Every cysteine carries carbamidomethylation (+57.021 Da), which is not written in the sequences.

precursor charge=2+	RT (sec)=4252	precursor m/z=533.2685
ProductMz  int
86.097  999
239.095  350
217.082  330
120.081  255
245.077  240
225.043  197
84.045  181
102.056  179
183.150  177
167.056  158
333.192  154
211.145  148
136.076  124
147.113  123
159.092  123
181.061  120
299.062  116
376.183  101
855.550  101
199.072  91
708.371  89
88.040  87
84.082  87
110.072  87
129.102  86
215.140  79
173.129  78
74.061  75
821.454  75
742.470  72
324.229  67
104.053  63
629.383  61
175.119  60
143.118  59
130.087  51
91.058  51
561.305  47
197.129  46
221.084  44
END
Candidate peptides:
1) DELFDLWK (prob. 99%)
Molecular formula: C51H72N10O15
Monoisotopic mass: 1064.5179 Da
Share of listed intensity explained: 55%
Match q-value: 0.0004
Residues whose order the peaks leave open: D1-E2, D5-L6
Fragment annotation:
147.113 y1
333.192 y2
561.305 y4
708.371 y5
821.454 y6
245.077 b2
129.102 y1-18
130.087 y1-17
88.040 a1
217.082 a2
84.045 imm E-18
84.082 imm K-17
86.097 imm L/I
102.056 imm E
120.081 imm F
159.092 imm W

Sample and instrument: Protein digestion was performed with trypsin. Ion dissociation was performed by HCD.